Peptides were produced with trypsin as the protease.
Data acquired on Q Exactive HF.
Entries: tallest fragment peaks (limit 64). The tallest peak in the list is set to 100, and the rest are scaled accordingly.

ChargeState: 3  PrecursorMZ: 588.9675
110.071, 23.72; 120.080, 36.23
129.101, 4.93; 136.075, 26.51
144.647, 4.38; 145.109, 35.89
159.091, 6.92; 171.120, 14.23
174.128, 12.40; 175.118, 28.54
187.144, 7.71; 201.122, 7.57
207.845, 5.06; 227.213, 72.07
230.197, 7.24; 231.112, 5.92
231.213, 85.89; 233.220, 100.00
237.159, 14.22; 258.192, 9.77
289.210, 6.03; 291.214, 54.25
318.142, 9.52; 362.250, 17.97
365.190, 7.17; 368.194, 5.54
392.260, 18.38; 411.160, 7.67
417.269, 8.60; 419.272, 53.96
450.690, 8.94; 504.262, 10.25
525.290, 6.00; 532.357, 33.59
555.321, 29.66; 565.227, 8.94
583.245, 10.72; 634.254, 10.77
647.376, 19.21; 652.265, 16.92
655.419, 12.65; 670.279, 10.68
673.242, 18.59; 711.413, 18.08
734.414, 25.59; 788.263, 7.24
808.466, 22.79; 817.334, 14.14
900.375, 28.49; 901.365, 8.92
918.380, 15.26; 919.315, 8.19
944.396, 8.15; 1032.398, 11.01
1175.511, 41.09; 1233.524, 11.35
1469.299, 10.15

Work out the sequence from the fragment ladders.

The precursor is at m/z 588.9675, its charge is 3+, and its neutral mass is 1763.881 Da.

y series, read from the C-terminus, starting from water plus a proton (19.018):
y1 291.214: +272.196 = K(+144.10)
y2 362.250: +71.036 = A
y3 419.272: +57.022 = G
y4 532.357: +113.085 = L/I
y5 647.376: +115.019 = D
y6 734.414: +87.038 = S
From the final y ion to the full peptide (MH+): 1030.47 = a gap (residues unknown)

b ladder (N-terminus first), start = proton (1.007):
b? 411.160: +410.153 = a gap (residues unknown)
b? 583.245: +172.085 = a mass that would fit A + T
b? 670.279: +87.034 = S
b? 817.334: +147.055 = F
b? 918.380: +101.046 = T
b? 1233.524: +315.144 = a gap (residues unknown)

From b 918.380, y 734.414 and the neutral mass: 113.10 = L/I

What the steps support is (410.153 Da)(172.085 Da)SFTLSDLGAK(+144.10); they leave the rest open. Mass does not tell L from I, so L stands for either.

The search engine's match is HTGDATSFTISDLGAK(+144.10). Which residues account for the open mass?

HTGD weighs 410.155, for the gap of 410.153.
AT weighs 172.085, for the gap of 172.085.
Peptide mass: 1763.881 Da (calculated).

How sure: secure
Fragment assignments:
291.214  y1
419.272  y3
120.080  immonium F
145.109  whole tag
532.357  y4
900.375  b9-H2O
734.414  y6
110.071  immonium H
647.376  y5
362.250  y2
652.265  b7-H2O
918.380  b9
817.334  b8
1233.524  b12
583.245  b6
670.279  b7
450.690  b9-H2O++
565.227  b6-H2O
411.160  b4